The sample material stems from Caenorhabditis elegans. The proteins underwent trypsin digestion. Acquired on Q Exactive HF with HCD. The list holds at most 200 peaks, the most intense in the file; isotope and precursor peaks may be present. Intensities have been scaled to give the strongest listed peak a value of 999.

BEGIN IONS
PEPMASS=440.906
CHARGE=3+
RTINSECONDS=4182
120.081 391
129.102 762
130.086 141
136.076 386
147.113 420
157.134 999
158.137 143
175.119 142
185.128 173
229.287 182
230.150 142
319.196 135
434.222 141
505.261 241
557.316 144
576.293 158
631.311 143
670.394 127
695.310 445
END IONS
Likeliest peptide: TKDVLSTAADATK
Confidence: 99%
Bonds covered: 6 of 12 | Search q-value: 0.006 | Protein: Antitoxin (tpan-1, Q9XXE2) | Position in protein: 16-28 | Order not shown by the fragments: T1-K2, D3-T7, A11-T12
Fragment ions: 129.102 = y1-H2O, 130.086 = y1-NH3, 147.113 = y1, 230.150 = b2, 319.196 = y3, 434.222 = y4, 505.261 = y5, 576.293 = y6